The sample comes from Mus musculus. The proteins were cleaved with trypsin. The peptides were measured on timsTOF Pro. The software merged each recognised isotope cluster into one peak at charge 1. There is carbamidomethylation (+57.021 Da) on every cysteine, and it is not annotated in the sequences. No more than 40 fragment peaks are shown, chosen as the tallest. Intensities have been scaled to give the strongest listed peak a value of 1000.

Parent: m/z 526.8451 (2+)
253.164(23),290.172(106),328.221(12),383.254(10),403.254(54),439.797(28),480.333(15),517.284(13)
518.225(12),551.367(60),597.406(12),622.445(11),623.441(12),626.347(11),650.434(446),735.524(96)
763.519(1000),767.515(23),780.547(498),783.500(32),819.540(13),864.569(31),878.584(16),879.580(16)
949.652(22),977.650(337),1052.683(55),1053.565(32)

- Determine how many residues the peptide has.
  9 residues in total.

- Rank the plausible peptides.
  {"LRPIAVIK[hydroxyisobutyryl]G": "90%"}

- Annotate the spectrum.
  290.172 (y2 +K[hydroxyisobutyryl]G), 403.254 (y3 +I), 783.500 (y7), 480.333 (b4), 551.367 (b5 +A), 650.434 (b6 +V), 763.519 (b7 +I), 977.650 (b8 +K[hydroxyisobutyryl]), 253.164 (b2-NH3), 735.524 (a7), 949.652 (a8), 1052.683 (precursor), 328.221 (internal IK[hydroxyisobutyryl])

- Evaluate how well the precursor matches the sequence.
  m/z calculated: 526.8450. Resulting error: +0.3 ppm.